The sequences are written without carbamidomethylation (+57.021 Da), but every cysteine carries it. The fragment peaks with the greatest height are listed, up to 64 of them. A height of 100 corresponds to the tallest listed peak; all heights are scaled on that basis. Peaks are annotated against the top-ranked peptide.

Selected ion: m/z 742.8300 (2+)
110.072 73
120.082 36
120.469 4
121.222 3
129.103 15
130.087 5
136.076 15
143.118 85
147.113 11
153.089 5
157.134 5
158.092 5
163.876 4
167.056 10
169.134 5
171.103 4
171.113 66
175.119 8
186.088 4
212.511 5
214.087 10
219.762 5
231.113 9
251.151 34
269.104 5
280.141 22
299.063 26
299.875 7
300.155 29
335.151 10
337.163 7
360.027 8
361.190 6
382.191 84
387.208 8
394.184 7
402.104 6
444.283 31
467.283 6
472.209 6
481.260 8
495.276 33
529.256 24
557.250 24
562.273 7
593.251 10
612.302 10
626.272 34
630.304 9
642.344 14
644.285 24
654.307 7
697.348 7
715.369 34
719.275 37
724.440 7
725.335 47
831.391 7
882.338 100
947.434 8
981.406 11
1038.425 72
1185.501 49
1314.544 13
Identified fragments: 175.119 = y1; 335.151 = y2; 472.209 = y3; 719.275 = y5; 882.338 = y6; 981.406 = y7; 1038.425 = y8; 1185.501 = y9; 593.251 = y9++; 1314.544 = y10; 171.113 = b2; 300.155 = b3; 158.092 = y1-NH3; 143.118 = a2; 110.072 = imm. H; 120.082 = imm. F; 136.076 = imm. Y
Leading candidate: GIEFGVYCSHCR
Conf.: 90%
Mods: only the fixed ones | Theoretical neutral mass: 1483.6337 Da | Bonds covered: 9 of 11 | Organism: Homo sapiens | Stretches of unproven order: G1-I2, C8-S9

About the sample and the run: Origin (species): Homo sapiens. The sample: strain: HEK293T; material: cells; method: Q Exactive, data-dependent MS/MS. The peptides come from proteins digested with trypsin. Fragmentation mode: HCD.